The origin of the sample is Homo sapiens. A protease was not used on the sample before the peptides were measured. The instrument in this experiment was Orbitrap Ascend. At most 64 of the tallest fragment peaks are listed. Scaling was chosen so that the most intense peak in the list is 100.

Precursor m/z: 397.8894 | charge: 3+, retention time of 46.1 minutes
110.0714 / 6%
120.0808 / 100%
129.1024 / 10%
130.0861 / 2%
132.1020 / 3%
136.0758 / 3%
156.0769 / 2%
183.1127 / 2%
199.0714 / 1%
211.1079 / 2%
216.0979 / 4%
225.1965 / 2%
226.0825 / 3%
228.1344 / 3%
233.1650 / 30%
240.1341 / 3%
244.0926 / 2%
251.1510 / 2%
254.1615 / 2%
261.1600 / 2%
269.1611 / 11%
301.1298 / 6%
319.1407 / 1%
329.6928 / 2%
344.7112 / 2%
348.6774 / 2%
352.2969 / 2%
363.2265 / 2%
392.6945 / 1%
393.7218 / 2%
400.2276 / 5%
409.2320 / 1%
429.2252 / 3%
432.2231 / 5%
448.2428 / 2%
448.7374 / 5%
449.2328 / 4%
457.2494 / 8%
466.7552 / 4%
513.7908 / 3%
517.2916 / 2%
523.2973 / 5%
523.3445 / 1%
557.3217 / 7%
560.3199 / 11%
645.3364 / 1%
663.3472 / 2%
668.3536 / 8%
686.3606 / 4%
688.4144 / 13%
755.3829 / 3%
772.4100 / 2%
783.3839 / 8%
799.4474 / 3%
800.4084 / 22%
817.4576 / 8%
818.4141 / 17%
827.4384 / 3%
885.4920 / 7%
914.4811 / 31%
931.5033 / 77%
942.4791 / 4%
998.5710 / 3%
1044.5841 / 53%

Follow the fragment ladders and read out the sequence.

The neutral mass calculated from the precursor m/z 397.8894 and charge 3+ is 1190.646 Da.

For the y series, read from the C-terminus and start from water plus a proton (19.018):
y1 132.1020: +113.0842 = L/I
y2 269.1611: +137.0591 = H
y3 432.2231: +163.0620 = Y
y4 560.3199: +128.0968 = K
y5 688.4144: +128.0945 = K
y6 817.4576: +129.0432 = E
y7 931.5033: +114.0457 = N
y8 1044.5841: +113.0808 = L/I
End of the y ladder to MH+: 147.07 = F

The matched peptide reads FINEKKYHL and has a calculated mass of 1190.645 Da. Note that the steps do not separate L from I.

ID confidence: near certain, 99%
Annotation: 120.0808 = imm(F) | 931.5033 = y7 | 1044.5841 = y8 | 914.4811 = y7-NH3 | 233.1650 = a2 | 688.4144 = y5 | 269.1611 = y2 | 560.3199 = y4 | 457.2494 = y7-H2O^2 | 817.4576 = y6 | 557.3217 = int KKYH | 301.1298 = int YH | 110.0714 = imm(H) | 432.2231 = y3 | 400.2276 = y6-H2O^2 | 216.0979 = int NE-CO | 228.1344 = int IN | 226.0825 = int NE-H2O | 136.0758 = imm(Y) | 429.2252 = int KYH | 513.7908 = y8-H2O^2 | 799.4474 = y6-H2O | 132.1020 = y1 | 251.1510 = y2-H2O | 244.0926 = int NE | 344.7112 = y5^2 | 261.1600 = b2 | 409.2320 = y6^2